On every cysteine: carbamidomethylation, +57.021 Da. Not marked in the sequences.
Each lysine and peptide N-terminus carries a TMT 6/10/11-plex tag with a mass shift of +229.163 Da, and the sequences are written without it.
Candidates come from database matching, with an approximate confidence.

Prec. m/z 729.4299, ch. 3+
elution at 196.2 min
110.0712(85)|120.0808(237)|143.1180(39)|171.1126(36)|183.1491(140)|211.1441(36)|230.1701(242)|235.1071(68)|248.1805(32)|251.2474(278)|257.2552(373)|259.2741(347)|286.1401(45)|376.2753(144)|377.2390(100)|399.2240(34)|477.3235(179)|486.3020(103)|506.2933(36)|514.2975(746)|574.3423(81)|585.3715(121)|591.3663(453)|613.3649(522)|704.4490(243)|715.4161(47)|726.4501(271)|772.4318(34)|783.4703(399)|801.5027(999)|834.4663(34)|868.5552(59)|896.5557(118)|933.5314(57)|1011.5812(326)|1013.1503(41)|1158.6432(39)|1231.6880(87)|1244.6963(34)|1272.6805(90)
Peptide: FHVLGIDFNIPLNTK (99%)
PTMs: only the fixed ones
Formula: C98[13C]8H166N22[15N]2O25
Backbone bonds with an ion: 13 of 14
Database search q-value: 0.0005
Precursor neutral mass: 2185.268 Da
Stretches of unproven order: N9-I10
Ion assignments:
801.5027	y(5)
514.2975	b(2)
613.3649	b(3)
591.3663	y(3)
783.4703	b(5)
1011.5812	b(7)
726.4501	b(4)
704.4490	y(4)
230.1701	whole tag
120.0808	Imm-F
477.3235	y(2)
376.2753	y(1)
183.1491	internal IP-CO
585.3715	a(3)
896.5557	b(6)
486.3020	a(2)
377.2390	b(1)
110.0712	Imm-H
574.3423	y(3)-NH3
868.5552	a(6)
286.1401	internal GID
1158.6432	b(8)
143.1180	internal LG-CO
506.2933	b(7)(2+)
211.1441	internal IP
171.1126	internal LG
399.2240	internal LGID

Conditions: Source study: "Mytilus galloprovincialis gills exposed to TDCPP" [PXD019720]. Species of origin: Mytilus galloprovincialis. Sample details: run type: fraction series; material: gills; mixed conditions: control, solvent control (acetone) and TDCPP 10 µg/L at 7 and 28 days; extract: high pH reversed-phase peptide fraction; fraction: fraction 8. The peptides come from proteins digested with trypsin. Spectra from LTQ Orbitrap Elite.